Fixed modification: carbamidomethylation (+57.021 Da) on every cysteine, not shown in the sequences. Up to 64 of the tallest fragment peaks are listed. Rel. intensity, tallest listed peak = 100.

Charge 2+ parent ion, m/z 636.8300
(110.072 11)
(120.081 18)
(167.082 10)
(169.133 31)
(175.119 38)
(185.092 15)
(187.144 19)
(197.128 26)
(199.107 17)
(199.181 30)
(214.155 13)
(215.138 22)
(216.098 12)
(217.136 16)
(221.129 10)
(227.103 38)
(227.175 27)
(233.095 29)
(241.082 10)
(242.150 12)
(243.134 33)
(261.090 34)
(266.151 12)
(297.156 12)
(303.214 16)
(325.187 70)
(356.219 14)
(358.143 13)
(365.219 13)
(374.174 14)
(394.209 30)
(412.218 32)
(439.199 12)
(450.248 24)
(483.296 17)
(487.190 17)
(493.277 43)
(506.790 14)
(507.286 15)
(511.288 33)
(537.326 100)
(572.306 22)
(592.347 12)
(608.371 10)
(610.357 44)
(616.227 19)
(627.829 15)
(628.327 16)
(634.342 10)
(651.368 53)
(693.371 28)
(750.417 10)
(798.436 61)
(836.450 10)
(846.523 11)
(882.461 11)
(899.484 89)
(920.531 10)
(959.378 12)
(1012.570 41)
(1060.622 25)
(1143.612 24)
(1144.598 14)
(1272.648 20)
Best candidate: EMLTFNPHKR (0.99)
Molecular formula: C56H89N17O15S
Calculated mass: 1271.6445 Da
Precursor mass error: +0.8 ppm
Stretches of unproven order: P7-H8
Fragment ions:
110.072 immonium H
120.081 immonium F
175.119 y(1)
187.144 int LT-CO
197.128 int LT-H2O
215.138 int LT
233.095 a(2)
261.090 b(2)
303.214 y(2)
374.174 b(3)
450.248 y(7)^2
506.790 y(8)^2
537.326 y(4)
572.306 y(9)^2
627.829 parent-H2O^2
628.327 parent-H2O^2 iso1
634.342 y(5)-NH3
651.368 y(5)
798.436 y(6)
882.461 y(7)-NH3
899.484 y(7)
1012.570 y(8)
1143.612 y(9)
1272.648 parent

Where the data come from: The analysed material came from Homo sapiens. Which fragmentation method? HCD.